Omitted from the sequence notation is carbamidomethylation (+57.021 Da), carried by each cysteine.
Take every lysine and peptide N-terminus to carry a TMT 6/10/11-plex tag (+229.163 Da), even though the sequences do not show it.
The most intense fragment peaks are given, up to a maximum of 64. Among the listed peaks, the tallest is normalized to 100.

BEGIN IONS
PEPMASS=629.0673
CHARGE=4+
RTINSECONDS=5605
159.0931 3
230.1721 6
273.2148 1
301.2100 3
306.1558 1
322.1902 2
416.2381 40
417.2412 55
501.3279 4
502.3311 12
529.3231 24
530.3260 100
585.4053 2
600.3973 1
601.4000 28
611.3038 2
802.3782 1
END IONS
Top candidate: HEDVTWLLTSDHGNIEDFR
Chance of being right: 60%
Other possibilities: none in contention
Observed mass: 2512.240 Da
Fragment matches: [(322.1902, "y2"), (611.3038, "b3"), (306.1558, "b3++"), (159.0931, "W immonium"), (230.1721, "intact tag")]

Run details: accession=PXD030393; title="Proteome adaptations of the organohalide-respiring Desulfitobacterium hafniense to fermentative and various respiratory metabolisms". Species sampled: Desulfitobacterium hafniense DCB-2. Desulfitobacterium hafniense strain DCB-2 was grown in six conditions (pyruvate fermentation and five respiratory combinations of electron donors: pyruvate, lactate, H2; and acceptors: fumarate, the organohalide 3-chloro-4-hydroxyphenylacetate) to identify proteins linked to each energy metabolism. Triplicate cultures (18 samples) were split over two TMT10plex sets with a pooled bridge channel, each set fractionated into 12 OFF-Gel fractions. Recorded for this sample: strain: DCB-2; material: cells; extract: OFF-Gel peptide fraction; fraction: 01. Proteolysis was carried out with trypsin. The peptide ions were fragmented by HCD; the mass spectrometer was Orbitrap Fusion Lumos.